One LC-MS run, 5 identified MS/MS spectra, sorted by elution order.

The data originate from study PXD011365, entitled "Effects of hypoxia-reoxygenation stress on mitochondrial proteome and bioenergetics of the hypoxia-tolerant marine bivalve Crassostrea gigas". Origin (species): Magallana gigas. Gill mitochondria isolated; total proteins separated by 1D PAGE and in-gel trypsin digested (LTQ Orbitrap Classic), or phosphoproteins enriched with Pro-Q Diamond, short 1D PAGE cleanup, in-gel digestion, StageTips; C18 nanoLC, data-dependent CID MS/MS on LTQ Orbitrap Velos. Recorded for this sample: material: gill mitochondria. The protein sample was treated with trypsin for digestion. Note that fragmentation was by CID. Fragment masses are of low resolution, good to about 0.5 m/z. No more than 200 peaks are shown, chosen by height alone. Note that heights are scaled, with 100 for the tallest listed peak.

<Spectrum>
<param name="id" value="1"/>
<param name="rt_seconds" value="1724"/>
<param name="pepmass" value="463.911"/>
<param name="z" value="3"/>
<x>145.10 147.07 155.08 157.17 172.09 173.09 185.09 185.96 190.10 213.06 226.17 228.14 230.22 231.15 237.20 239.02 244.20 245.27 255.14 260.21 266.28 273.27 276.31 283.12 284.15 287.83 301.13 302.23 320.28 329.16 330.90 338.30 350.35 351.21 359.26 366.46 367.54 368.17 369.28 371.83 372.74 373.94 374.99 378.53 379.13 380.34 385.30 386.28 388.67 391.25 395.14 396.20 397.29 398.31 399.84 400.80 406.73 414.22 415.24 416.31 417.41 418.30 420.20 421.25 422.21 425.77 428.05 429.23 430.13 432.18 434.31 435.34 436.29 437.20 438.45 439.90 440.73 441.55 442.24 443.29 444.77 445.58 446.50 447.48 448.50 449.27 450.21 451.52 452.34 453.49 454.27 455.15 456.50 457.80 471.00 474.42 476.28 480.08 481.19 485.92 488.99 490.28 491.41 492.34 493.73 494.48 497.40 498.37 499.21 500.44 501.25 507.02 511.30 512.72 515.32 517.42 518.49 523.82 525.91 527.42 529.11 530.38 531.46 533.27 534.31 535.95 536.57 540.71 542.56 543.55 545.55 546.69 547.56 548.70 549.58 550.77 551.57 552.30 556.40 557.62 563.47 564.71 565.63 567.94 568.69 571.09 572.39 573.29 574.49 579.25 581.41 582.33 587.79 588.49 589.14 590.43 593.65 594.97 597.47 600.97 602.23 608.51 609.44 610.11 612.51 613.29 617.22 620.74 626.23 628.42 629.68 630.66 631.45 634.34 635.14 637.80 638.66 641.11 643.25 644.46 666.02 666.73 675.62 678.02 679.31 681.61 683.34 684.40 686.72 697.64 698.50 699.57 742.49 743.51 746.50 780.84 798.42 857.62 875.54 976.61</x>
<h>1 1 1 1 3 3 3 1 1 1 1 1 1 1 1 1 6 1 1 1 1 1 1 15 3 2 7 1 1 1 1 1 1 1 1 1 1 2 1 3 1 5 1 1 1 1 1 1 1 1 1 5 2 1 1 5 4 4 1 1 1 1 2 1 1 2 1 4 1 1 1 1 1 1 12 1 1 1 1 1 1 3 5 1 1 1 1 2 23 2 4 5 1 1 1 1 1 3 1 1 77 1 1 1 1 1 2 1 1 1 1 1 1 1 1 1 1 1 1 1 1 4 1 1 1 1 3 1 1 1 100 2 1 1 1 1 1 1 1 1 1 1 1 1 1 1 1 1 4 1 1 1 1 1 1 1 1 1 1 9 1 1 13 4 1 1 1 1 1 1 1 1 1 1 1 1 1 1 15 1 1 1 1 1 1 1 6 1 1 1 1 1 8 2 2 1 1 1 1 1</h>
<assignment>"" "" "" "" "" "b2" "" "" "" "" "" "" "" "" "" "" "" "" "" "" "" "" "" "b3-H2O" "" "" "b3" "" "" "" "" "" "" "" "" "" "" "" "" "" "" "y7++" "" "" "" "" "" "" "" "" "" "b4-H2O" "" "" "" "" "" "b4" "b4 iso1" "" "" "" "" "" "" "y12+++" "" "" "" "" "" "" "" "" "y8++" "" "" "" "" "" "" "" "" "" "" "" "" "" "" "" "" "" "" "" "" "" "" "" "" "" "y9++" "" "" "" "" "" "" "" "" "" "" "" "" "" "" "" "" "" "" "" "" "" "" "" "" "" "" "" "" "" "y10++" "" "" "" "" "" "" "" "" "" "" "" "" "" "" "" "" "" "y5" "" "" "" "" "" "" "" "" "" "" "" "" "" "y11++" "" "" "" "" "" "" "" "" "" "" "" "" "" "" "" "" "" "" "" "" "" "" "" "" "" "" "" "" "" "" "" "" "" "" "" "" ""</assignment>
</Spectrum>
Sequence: DGQITEATDAKLK, 0.99

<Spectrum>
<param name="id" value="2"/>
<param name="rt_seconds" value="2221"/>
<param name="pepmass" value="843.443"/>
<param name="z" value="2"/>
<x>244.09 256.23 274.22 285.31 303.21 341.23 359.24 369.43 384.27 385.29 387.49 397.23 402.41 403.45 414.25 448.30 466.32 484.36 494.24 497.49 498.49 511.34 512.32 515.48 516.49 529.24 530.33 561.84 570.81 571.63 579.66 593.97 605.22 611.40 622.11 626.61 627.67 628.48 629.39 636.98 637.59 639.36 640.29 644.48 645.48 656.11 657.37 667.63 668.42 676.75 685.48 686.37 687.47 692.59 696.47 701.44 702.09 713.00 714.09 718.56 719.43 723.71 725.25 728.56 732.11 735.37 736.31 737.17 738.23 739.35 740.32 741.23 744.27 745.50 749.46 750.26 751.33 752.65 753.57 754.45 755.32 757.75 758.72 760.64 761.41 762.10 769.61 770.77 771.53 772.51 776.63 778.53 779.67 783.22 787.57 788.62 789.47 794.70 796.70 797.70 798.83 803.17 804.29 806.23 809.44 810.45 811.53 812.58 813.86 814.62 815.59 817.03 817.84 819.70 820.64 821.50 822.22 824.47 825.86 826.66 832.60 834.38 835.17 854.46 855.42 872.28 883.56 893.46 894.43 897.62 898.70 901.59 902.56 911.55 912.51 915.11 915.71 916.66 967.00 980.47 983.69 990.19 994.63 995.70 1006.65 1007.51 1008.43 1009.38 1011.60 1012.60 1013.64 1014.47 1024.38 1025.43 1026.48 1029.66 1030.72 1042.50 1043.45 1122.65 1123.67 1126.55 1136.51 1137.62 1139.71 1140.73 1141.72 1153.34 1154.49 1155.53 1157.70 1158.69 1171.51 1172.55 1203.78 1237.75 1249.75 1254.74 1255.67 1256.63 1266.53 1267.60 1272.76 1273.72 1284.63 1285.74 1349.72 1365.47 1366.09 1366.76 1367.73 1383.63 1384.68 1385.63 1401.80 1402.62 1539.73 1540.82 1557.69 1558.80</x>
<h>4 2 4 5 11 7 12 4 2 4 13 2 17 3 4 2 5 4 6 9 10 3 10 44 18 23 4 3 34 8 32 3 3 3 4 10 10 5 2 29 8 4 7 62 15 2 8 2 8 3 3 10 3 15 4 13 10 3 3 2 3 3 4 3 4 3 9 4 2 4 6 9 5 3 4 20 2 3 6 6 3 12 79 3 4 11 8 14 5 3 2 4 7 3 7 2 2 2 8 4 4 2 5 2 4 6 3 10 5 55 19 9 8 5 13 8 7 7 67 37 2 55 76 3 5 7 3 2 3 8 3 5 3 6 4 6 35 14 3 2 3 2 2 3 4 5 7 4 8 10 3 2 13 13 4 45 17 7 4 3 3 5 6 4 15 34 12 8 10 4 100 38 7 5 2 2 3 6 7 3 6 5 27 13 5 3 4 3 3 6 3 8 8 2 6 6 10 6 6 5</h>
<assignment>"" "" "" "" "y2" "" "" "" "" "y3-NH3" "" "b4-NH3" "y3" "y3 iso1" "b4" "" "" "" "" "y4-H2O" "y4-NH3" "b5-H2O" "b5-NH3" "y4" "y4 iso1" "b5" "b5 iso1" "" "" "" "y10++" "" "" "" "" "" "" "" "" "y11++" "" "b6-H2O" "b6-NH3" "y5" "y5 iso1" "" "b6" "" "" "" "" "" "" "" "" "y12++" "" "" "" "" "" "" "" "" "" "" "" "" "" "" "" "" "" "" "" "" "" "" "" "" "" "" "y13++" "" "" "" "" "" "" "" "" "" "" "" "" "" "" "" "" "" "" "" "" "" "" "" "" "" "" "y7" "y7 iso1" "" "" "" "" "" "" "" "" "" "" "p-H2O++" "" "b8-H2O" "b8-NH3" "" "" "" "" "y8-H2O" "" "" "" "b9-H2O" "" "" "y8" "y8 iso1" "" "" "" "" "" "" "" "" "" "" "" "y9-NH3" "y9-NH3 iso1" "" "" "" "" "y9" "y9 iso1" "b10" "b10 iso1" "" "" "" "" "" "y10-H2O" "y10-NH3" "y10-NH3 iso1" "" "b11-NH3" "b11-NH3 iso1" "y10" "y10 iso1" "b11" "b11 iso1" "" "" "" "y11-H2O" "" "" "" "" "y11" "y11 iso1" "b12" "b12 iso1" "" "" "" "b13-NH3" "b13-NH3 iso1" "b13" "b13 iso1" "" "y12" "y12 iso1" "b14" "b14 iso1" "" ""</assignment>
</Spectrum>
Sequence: GLNEDQNTGIEIVRK, 0.99

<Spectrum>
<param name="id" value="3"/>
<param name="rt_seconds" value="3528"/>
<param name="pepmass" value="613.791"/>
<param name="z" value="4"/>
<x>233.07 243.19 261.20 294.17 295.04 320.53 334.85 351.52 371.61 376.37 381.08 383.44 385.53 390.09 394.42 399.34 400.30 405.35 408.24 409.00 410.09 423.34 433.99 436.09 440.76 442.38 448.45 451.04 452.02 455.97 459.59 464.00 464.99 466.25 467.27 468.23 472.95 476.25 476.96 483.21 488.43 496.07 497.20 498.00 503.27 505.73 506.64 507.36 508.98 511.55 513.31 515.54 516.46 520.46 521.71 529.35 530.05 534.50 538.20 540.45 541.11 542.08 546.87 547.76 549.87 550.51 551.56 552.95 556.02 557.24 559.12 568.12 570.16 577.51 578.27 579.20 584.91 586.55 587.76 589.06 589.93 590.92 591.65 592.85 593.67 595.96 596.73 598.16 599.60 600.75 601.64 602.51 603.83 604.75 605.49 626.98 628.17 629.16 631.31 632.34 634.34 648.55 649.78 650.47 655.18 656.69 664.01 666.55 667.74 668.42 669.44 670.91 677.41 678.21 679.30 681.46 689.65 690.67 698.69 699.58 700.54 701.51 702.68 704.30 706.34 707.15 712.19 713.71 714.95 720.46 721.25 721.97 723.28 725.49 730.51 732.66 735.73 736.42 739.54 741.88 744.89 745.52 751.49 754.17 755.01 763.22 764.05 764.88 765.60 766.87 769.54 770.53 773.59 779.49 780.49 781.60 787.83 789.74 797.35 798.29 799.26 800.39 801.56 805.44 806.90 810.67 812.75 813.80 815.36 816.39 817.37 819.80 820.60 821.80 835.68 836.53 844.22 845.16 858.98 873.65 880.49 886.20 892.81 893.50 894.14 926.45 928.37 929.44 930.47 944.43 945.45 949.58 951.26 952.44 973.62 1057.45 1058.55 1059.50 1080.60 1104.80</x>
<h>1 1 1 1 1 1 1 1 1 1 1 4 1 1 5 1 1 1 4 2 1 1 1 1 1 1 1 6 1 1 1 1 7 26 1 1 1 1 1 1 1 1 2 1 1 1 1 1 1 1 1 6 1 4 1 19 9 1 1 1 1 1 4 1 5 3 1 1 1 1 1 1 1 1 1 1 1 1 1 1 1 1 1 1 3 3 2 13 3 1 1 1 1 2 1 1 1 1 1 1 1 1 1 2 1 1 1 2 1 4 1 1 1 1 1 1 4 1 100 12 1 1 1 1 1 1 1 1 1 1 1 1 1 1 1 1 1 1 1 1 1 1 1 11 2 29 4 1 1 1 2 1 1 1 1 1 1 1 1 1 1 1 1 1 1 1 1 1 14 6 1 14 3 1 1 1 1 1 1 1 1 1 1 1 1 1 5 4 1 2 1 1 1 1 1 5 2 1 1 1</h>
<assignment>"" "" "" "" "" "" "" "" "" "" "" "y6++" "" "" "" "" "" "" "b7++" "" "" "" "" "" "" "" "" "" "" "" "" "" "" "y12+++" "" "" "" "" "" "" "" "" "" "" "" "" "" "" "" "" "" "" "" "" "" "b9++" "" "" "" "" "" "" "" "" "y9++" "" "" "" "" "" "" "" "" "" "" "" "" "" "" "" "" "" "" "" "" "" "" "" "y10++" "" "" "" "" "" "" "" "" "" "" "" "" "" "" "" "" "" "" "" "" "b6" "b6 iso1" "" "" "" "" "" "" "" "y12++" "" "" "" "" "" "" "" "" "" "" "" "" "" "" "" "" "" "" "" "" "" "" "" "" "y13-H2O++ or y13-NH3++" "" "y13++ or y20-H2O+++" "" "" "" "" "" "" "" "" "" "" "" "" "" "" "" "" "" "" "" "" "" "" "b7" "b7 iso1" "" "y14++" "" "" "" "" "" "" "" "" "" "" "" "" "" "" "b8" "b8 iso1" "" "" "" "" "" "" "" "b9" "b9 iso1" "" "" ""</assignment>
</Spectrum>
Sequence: M[Oxidation]GDKGYFIEPTVFADVKDEM[Oxidation]K, 0.99

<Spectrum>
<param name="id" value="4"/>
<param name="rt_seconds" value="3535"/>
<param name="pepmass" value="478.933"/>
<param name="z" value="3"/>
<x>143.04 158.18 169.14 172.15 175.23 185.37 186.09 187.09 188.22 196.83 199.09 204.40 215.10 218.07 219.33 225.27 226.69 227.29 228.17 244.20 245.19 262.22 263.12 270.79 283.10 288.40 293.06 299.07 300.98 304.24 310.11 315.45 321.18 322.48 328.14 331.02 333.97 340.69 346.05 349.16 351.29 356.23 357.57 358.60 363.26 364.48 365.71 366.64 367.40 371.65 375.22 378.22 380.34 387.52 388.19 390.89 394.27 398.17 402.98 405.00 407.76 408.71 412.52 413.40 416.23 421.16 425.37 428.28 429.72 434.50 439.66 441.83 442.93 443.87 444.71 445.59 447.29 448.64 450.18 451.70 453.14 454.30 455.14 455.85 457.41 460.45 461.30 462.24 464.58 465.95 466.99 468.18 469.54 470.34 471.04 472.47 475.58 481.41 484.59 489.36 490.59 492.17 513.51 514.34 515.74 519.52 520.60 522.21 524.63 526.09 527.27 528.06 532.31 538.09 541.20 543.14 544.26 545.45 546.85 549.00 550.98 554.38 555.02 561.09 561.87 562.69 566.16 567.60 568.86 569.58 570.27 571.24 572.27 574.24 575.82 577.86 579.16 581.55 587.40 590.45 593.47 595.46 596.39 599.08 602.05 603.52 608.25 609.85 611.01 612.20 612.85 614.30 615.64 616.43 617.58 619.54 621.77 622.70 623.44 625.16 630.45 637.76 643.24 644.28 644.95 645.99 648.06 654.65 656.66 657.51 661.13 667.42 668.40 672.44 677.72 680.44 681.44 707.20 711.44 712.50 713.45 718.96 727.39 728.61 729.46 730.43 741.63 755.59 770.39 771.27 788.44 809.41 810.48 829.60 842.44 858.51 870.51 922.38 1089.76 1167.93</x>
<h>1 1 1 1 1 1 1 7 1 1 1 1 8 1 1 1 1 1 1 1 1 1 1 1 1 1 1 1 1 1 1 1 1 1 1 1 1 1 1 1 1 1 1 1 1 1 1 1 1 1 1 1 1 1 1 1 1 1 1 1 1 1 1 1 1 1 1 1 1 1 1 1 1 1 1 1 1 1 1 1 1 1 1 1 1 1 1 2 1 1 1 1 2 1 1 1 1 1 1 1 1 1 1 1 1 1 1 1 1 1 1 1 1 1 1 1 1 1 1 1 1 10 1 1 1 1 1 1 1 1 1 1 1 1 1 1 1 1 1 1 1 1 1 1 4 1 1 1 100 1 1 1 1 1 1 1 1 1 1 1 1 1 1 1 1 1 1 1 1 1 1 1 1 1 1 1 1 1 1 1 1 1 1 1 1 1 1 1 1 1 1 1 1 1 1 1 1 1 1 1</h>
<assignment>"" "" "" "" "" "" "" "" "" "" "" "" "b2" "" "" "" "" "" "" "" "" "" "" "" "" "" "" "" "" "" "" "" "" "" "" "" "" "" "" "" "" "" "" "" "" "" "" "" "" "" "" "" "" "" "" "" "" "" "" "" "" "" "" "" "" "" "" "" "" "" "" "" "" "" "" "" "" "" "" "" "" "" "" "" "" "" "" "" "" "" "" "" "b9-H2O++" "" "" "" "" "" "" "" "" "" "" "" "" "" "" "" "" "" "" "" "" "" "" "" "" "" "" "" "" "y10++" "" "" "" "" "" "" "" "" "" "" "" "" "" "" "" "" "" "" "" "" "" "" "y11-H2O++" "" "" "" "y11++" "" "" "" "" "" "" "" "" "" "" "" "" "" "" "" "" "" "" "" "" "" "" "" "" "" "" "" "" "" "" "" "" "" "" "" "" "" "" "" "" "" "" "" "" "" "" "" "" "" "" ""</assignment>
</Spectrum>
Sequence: TLLGKLESLEM[Oxidation]GK, 0.90

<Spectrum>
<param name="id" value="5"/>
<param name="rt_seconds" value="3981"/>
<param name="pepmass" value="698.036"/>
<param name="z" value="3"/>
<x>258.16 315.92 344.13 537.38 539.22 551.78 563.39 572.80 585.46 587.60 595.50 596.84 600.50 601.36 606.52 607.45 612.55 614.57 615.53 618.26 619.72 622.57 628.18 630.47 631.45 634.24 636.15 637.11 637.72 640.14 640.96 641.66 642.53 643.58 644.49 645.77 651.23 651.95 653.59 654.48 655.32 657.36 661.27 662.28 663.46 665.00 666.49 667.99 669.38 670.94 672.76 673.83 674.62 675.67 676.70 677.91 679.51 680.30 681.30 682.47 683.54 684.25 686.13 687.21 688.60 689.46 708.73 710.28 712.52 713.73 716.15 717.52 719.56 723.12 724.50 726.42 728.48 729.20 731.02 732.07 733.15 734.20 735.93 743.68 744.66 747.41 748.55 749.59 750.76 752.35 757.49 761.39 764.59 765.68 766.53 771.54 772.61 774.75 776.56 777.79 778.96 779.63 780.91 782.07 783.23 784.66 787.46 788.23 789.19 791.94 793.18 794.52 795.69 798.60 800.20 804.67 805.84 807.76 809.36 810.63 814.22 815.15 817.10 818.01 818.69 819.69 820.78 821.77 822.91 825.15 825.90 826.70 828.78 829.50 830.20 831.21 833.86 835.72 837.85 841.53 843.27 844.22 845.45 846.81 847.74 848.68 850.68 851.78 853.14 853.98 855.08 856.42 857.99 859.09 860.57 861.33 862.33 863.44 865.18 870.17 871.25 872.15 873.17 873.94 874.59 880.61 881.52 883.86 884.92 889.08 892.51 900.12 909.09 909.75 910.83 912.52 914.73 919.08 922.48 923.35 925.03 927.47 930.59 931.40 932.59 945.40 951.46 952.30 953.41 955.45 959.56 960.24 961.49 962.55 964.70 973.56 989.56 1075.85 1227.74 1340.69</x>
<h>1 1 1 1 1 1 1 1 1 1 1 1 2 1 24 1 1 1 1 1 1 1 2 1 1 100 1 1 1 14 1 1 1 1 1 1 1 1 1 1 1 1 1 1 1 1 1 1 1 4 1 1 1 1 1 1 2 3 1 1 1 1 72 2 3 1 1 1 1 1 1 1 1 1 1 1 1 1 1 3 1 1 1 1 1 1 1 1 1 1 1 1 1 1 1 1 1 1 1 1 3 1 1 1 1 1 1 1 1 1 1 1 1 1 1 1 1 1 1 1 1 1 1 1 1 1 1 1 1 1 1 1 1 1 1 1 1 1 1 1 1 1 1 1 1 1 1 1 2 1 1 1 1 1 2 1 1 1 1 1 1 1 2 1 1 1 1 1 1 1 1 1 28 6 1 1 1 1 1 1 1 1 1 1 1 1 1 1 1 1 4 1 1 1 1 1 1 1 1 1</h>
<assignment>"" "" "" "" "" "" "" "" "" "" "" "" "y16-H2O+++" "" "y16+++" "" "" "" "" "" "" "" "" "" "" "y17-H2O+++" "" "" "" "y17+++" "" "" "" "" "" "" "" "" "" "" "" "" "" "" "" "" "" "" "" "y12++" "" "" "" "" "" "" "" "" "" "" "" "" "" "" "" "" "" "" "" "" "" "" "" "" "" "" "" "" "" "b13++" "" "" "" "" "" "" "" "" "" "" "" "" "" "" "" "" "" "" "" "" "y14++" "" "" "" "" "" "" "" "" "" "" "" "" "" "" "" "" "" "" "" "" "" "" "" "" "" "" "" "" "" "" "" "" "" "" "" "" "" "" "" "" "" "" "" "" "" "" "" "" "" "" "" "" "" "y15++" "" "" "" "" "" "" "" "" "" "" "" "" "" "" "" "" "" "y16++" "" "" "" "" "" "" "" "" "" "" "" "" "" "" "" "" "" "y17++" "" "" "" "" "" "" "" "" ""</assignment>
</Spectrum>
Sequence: SSTPYTDLPTVHYSILGLK, 0.90